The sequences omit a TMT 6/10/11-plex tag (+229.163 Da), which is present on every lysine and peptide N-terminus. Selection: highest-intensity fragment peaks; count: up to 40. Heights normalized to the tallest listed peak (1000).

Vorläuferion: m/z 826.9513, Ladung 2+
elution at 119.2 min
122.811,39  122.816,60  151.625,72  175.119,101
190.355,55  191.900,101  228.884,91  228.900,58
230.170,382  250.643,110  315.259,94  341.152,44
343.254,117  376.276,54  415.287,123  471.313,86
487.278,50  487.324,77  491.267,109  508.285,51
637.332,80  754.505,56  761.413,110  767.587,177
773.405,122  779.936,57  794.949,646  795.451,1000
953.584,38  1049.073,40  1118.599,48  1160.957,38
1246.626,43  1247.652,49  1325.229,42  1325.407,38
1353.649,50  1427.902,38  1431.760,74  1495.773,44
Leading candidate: IQGILM(ox)DEVYAR (0.90)
Mods: oxidation on M6; Elemental formula: C70[13C]4H122N17[15N]O22S; Monoisotopic mass: 1651.8806 Da; Bond coverage: 6 of 11; Precursor neutral mass: 1651.888 Da; Order not fixed by the main ion series: G3-L5, M6-D7, V9-A11
Marked peaks:
122.811,39(?)  122.816,60(?)  151.625,72(?)  175.119,101(y1)
190.355,55(?)  191.900,101(?)  228.884,91(?)  228.900,58(?)
230.170,382(cleaved tag)  250.643,110(?)  315.259,94(a1)  341.152,44(?)
343.254,117(b1)  376.276,54(?)  415.287,123(?)  471.313,86(b2)
487.278,50(?)  487.324,77(?)  491.267,109(y4-NH3)  508.285,51(y4)
637.332,80(y5)  754.505,56(b5)  761.413,110(?)  767.587,177(?)
773.405,122(?)  779.936,57(?)  794.949,646(precursor-CH4SO++)  795.451,1000(precursor-CH4SO++ M+1)
953.584,38(?)  1049.073,40(?)  1118.599,48(?)  1160.957,38(?)
1246.626,43(?)  1247.652,49(?)  1325.229,42(?)  1325.407,38(?)
1353.649,50(?)  1427.902,38(?)  1431.760,74(?)  1495.773,44(?)

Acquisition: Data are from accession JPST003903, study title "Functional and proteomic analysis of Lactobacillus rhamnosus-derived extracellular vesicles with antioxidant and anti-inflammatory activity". The sample was prepared from Lacticaseibacillus rhamnosus. Recorded for this sample: strain: BS-Pro-8 (KCTC 15876BP); material: bacterial vesicles (extracellular vesicles and cell-derived vesicles, pooled); method: TMT 6-plex, nano-LC C18, Orbitrap Exploris 480; tmt channels: extracellular vesicles and cell-derived vesicles. The protein sample was treated with trypsin for digestion. How were the ions fragmented? By HCD.